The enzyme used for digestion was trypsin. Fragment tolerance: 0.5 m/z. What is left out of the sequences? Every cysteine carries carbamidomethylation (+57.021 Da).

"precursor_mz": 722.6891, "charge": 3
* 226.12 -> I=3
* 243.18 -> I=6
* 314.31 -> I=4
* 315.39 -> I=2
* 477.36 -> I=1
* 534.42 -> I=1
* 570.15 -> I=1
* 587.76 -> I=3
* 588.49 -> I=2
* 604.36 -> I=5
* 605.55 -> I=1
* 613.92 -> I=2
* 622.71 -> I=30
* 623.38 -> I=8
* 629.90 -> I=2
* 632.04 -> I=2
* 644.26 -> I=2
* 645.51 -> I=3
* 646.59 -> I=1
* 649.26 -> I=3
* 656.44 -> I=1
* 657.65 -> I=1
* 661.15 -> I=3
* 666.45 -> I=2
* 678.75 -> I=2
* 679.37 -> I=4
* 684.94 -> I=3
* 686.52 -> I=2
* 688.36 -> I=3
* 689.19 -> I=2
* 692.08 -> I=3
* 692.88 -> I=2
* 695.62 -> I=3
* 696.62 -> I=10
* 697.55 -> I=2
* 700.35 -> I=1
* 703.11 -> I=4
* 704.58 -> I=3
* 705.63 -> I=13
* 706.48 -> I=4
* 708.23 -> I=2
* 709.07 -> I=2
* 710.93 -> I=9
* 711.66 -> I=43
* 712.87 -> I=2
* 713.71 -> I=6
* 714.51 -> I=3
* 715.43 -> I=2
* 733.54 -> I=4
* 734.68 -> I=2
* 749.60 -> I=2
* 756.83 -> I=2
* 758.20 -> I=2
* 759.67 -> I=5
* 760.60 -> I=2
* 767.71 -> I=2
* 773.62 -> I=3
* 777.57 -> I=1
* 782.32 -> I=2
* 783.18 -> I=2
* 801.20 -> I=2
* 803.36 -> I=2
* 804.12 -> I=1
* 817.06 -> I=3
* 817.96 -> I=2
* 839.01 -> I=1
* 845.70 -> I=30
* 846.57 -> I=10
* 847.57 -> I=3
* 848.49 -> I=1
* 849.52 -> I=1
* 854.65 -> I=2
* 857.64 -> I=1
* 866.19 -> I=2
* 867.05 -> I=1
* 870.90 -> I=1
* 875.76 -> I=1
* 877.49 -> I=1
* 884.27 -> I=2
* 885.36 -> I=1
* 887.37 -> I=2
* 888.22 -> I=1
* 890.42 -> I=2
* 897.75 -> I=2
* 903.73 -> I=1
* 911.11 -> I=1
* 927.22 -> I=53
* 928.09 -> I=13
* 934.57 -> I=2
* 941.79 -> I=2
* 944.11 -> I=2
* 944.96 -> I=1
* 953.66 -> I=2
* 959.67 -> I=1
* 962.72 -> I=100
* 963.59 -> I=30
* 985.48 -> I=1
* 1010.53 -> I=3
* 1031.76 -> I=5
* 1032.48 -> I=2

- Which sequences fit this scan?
  NQAYGDLDDSKLIEGITGEK
ID confidence: firm, 99%

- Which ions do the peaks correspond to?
  243.18 -> b2+, 314.31 -> b3+, 645.51 -> y12++, 649.26 -> b6+, 661.15 -> b12++, 703.11 -> y13++, 733.54 -> y7+, 734.68 -> y7+ isotope, 759.67 -> y14++, 817.06 -> y15++, 845.70 -> y16++, 927.22 -> y17++, 962.72 -> y18++, 1010.53 -> b19++

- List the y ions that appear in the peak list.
  y7, y12, y13, y14, y15, y16, y17 and y18.

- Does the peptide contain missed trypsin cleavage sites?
  1 left uncut: after K11.

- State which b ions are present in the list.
  b2, b3, b6, b12 and b19.

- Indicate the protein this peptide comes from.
  von Willebrand factor A domain-containing protein 8 (CGI_10002439, K1Q0K2), residues 1887 to 1906; it is shared, with other genes numbering 1.